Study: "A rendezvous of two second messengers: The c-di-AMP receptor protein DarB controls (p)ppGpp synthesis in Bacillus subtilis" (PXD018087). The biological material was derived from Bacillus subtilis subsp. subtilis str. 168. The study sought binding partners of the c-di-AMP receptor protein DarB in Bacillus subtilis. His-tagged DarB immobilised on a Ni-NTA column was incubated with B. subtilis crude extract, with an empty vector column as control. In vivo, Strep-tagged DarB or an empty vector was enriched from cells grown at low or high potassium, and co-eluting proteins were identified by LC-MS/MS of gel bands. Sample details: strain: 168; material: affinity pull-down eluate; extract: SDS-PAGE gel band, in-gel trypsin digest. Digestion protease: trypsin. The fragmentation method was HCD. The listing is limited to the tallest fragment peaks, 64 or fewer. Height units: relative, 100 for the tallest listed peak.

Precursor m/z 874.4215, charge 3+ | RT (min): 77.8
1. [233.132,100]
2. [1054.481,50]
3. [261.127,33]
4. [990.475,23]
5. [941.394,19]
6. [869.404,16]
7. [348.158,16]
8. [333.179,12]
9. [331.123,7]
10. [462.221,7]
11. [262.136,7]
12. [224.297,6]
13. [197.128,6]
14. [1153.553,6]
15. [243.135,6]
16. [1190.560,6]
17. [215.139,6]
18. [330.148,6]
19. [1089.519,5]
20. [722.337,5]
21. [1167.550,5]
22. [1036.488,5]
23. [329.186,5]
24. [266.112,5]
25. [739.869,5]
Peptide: MISLQSDQLLEATVGQFM(+15.99)IEADK, carrying a potassium ion in place of a proton (+37.956 Da) at an undetermined site [40%]; or something unlisted [60%]
Assignments:
mz,ion
262.136,y2
333.179,y3
462.221,y4
722.337,y6
869.404,y7
941.394,b8
1036.488,y9-18
1054.481,b9
1153.553,y10
1167.550,b10